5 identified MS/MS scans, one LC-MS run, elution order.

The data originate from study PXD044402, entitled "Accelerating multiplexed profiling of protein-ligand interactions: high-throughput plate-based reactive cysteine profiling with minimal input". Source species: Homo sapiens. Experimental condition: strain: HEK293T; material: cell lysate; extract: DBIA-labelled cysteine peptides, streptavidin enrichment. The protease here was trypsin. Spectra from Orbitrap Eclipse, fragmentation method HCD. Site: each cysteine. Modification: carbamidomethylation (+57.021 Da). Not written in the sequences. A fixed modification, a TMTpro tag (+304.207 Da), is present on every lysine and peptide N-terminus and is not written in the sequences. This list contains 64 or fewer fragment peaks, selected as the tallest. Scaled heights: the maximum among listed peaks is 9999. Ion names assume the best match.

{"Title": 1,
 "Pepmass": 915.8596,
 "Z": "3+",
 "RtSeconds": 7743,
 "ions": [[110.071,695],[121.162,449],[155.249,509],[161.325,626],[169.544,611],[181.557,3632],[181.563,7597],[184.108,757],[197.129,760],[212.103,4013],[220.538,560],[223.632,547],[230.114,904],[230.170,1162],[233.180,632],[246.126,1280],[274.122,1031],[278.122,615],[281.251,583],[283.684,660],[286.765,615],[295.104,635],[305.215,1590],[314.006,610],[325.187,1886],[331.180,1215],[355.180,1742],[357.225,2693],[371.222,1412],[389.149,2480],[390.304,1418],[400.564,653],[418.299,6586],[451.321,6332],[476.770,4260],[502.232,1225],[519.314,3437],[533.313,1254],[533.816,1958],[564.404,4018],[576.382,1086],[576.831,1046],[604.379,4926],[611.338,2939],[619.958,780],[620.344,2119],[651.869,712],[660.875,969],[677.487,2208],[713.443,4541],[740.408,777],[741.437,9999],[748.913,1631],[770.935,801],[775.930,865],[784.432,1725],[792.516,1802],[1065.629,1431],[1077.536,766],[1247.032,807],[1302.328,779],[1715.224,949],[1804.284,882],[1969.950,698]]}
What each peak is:
451.321  y1
564.404  y2
677.487  y3
792.516  y4
418.299  b1
604.379  b2
741.437  b3
371.222  b3(2+)
476.770  b5(2+)
533.313  b6(2+)
576.831  b7(2+)
620.344  b8(2+)
748.913  b11(2+)
784.432  b12(2+)
611.338  b8-H2O(2+)
660.875  b9-H2O(2+)
390.304  a1
576.382  a2
713.443  a3
184.108  int(PN-CO)
212.103  int(PN)
230.114  int(TGA)
246.126  int(IC-CO)
274.122  int(IC)
325.187  int(PNI)
389.149  int(CLD)
502.232  int(ICLD)
110.071  imm H
305.215  cleaved tag
Suggested sequence: IWHPNISSVTGAICLDILK
Confidence: 99%
Bonds covered: 13 of 18 | Order not shown by the fragments: P4-N5, V9-G11, I13-L15

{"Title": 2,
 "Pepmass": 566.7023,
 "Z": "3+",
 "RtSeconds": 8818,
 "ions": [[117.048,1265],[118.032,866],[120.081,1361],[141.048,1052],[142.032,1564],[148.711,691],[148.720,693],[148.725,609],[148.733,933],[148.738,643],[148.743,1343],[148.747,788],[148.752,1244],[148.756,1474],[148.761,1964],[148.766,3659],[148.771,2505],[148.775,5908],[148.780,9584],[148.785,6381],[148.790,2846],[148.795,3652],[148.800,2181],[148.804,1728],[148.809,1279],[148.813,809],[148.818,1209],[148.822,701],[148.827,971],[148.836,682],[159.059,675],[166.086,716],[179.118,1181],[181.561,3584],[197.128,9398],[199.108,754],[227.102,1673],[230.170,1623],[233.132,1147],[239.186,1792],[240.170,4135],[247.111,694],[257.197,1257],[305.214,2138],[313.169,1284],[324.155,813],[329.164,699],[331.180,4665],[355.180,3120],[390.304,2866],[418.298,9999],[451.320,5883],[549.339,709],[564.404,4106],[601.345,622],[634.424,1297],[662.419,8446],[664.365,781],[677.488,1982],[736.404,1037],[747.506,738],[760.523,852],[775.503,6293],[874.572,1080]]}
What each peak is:
451.320  y1
564.404  y2
677.488  y3
418.298  b1
662.419  b3
775.503  b4
874.572  b5
760.523  y4-CH4SO
390.304  a1
634.424  a3
747.506  a4
120.081  imm F
305.214  cleaved tag
Suggested sequence: LPFLVM(ox)IIK
Confidence: 99%
Bonds covered: 7 of 8 | Order not shown by the fragments: P2-F3

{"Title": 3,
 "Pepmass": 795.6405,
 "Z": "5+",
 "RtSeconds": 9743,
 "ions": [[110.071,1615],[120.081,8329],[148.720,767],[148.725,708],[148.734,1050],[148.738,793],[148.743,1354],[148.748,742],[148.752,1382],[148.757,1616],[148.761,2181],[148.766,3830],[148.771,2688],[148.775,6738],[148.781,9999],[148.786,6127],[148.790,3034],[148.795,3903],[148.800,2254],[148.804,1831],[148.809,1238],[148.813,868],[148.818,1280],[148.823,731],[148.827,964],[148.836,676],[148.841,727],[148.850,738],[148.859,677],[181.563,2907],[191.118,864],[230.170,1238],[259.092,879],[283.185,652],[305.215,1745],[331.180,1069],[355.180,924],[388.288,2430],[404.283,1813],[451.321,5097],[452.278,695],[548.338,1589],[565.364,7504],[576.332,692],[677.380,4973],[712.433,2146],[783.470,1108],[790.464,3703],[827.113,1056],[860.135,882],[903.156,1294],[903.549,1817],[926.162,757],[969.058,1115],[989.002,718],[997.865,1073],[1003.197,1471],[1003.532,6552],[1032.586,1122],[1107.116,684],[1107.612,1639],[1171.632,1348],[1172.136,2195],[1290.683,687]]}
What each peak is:
451.321  y1
565.364  y2
283.185  y2(2+)
712.433  y3
783.470  y4
404.283  b1
677.380  b4
790.464  b5
903.549  b6
1032.586  b7
1290.683  b9
969.058  b12(2+)
1107.116  b14(2+)
1171.632  b15(2+)
827.113  b16(3+)
860.135  b17(3+)
1003.197  b21(3+)
548.338  y2-NH3
110.071  imm H
120.081  imm F
305.215  cleaved tag
1107.612  b14(2+) M+1
1172.136  b15(2+) M+1
Suggested sequence: VGTDLLEEEITKFEEHVQSVDIAAFNK
Confidence: 99%
Bonds covered: 16 of 26 | Order not shown by the fragments: G2-D4, I10-K12, F13-E14, Q18-D21, I22-A23

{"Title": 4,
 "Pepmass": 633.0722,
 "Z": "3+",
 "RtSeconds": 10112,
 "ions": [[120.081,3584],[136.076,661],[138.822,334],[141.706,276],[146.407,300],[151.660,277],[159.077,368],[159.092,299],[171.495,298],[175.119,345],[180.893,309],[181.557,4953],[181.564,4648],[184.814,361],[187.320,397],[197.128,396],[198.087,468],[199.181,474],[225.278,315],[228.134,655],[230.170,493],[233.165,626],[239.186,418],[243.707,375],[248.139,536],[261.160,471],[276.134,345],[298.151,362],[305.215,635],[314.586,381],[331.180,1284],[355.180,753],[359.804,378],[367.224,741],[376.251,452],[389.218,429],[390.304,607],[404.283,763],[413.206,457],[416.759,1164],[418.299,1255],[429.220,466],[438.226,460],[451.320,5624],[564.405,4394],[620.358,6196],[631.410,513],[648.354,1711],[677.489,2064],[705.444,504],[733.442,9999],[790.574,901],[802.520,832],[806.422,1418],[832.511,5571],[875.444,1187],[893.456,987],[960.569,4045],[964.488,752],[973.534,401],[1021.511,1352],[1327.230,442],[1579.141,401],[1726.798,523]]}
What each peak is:
451.320  y1
564.405  y2
677.489  y3
790.574  y4
404.283  b1
620.358  b3
733.442  b4
832.511  b5
960.569  b6
705.444  a4
228.134  int(VQ)
233.165  int(FL-CO)
248.139  int(QF-CO)
261.160  int(FL)
276.134  int(QF)
389.218  int(QFL)
120.081  imm F
305.215  cleaved tag
Suggested sequence: VSELVQFLLIK
Confidence: 99%
Bonds covered: 9 of 10 | Order not shown by the fragments: S2-E3

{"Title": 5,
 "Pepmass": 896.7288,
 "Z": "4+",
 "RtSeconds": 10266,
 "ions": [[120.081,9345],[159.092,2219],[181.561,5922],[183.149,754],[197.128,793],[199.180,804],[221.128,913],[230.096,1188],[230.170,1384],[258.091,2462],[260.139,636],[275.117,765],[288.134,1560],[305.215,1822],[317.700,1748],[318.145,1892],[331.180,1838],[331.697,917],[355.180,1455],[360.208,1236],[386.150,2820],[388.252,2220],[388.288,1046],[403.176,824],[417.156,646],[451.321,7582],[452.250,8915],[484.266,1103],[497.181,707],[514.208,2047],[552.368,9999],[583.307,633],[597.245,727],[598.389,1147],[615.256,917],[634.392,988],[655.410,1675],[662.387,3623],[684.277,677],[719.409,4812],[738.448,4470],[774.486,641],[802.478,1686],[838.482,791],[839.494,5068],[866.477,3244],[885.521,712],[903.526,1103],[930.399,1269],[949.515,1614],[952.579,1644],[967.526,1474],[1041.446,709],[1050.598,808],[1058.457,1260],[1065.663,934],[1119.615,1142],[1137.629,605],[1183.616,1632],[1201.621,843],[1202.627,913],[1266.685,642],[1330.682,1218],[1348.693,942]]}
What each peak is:
451.321  y1
552.368  y2
738.448  y3
839.494  y4
952.579  y5
1065.663  y6
452.250  b1
662.387  b3
719.409  b4
866.477  b5
967.526  b6
1201.621  b8
1348.693  b9
802.478  y12-H2O(2+)
598.389  b3-CH4SO
655.410  b4-CH4SO
903.526  b6-CH4SO
949.515  b6-H2O
1050.598  b7-CH4SO
1137.629  b8-CH4SO
1183.616  b8-H2O
1330.682  b9-H2O
634.392  a3
838.482  a5
230.096  int(PC-CO)
258.091  int(PC)
260.139  int(TW-CO)
288.134  int(TW)
386.150  int(PCQ)
417.156  int(CQQ)
514.208  int(PCQQ)
615.256  int(PCQQT)
120.081  imm F
159.092  imm W
305.215  cleaved tag
1202.627  b8 M+1
Suggested sequence: M(ox)PLGFTFSFPCQQTSLDAGILITWTK
Confidence: 99%
Bonds covered: 13 of 25 | Order not shown by the fragments: P2-L3, F7-S8, P10-I20